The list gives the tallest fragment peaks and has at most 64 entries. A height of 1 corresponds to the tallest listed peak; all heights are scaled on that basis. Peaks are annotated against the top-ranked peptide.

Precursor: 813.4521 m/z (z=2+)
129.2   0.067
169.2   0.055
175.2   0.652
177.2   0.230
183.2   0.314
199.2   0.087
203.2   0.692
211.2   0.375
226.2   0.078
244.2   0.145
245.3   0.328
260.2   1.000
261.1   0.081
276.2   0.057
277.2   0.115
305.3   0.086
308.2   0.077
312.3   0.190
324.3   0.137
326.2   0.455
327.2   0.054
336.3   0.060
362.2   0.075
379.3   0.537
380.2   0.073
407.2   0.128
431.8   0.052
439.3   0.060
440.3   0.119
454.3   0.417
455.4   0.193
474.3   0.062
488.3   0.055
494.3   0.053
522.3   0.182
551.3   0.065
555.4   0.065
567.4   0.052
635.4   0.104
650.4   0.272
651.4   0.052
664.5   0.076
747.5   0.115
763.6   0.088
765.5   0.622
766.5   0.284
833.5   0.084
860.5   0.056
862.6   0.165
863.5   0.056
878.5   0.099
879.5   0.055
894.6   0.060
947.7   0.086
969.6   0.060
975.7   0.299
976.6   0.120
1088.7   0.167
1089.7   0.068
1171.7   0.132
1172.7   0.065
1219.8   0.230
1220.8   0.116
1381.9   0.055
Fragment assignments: 245.3 = y2 +LL | 455.4 = y4 +PL | 766.5 = y7 +PVD | 894.6 = y8 +K | 1219.8 = y11 +PLD | 203.2 = b2 +AM | 260.2 = b3 +G | 407.2 = b4 +F | 860.5 = b8 | 1171.7 = b11 +PVD | 1381.9 = b13 +PL | 175.2 = a2 | 379.3 = a4 | 1172.7 = b11 iso1 | 1220.8 = y11 iso1
Top hit: AMGFPLDKPVDPLLL [secure, 99%]
Molecular formula: C77H124N16O20S; Matched intensity: 41%; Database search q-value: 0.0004; Protein match: Hexamerin 70b (Hex70b, Q6J4Q1); Precursor neutral mass: 1624.890 Da; Specificity: one end was not made by the enzyme; Residues whose order the peaks leave open: A1-M2, P5-D7, P9-D11, P12-L13

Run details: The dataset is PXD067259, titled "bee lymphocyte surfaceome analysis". Material from Apis mellifera was analysed. Conditions of this sample: material: hemocytes; extract: cell-surface tryptic shaving peptides. Proteins were cut into peptides with trypsin. Precursors were fragmented using HCD; instrument: Orbitrap Exploris 240. Fragment tolerance: 0.5 m/z.